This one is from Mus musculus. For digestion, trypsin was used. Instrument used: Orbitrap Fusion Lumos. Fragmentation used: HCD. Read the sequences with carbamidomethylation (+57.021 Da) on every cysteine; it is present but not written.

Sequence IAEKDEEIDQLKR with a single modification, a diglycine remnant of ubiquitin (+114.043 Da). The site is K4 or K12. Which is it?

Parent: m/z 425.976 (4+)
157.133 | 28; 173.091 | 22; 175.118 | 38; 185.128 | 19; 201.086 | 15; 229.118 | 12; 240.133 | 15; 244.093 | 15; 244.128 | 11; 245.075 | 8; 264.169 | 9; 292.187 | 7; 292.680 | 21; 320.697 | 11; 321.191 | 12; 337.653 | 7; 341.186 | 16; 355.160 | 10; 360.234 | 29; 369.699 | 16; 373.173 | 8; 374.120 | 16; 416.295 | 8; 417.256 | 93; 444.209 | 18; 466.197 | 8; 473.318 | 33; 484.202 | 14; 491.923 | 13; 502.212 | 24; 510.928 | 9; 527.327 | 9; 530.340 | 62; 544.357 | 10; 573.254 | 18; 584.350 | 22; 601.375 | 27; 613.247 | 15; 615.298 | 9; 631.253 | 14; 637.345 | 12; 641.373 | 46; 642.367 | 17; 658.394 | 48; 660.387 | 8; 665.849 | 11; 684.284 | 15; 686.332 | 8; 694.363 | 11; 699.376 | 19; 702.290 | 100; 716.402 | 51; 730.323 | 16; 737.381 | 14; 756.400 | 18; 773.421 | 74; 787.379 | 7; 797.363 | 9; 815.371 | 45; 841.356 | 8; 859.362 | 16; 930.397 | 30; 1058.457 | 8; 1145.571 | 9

Answer: K12 (IAEKDEEIDQLK(+114.04)R). ion(s): y(2) at 417.256, y(3) at 530.340 and y(5) at 773.421 | fits: K12 | does not fit: K4.

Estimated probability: 99%
Peak labels: 157.133 [a(2)], 175.118 [y(1)], 185.128 [b(2)], 321.191 [y(4)-NH3^2+], 355.160 [internal-EKD-H2O], 373.173 [internal-EKD], 374.120 [internal-DEE], 417.256 [y(2)], 444.209 [internal-AEKD], 502.212 [internal-EKDE], 530.340 [y(3)], 641.373 [y(4)-NH3], 658.394 [y(4)], 686.332 [b(6)], 694.363 [y(10)^2+], 756.400 [y(5)-NH3], 773.421 [y(5)], 787.379 [a(7)], 797.363 [b(7)-H2O], 815.371 [b(7)]